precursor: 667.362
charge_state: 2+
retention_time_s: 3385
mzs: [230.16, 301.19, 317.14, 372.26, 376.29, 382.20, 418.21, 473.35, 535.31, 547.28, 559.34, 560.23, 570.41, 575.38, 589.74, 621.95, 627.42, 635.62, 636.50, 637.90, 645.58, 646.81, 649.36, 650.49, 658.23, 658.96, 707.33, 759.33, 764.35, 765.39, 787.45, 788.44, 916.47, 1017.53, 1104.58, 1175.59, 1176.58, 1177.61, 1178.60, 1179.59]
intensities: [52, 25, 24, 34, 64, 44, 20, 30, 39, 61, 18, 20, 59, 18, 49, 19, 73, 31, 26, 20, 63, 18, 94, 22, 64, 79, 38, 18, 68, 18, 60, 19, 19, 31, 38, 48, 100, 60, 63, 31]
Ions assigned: b1 at 317.14; y1 at 376.29; b2 at 418.21; y2 at 473.35; b3 at 547.28; y3 at 570.41; y4 at 627.42; precursor-18^2+ at 658.23; b4 at 707.33; b5 at 764.35; b5 13C at 765.39; y5 at 787.45; y5 13C at 788.44; y6 at 916.47; y7 at 1017.53
Sequences that fit:
#1 (tmt)-STEC(cam)GPPK(tmt) 0.99
Formula: C51[13C]8H98N12[15N]2O18S; Monoisotopic mass: 1332.7113 Da; Cleavages seen: 7 of 7; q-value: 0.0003; Measured neutral mass: 1332.709 Da; Residues the ladder does not order: none

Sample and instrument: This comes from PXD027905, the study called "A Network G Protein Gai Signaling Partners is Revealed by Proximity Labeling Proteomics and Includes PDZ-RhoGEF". Species: Homo sapiens. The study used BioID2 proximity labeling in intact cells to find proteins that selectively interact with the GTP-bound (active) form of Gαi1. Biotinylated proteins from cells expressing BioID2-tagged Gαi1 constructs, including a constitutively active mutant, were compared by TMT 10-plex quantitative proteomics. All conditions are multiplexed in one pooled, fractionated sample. Peptides were generated by digestion with trypsin. Setup: Orbitrap Fusion, CID. Fragment tolerance: 0.5 m/z.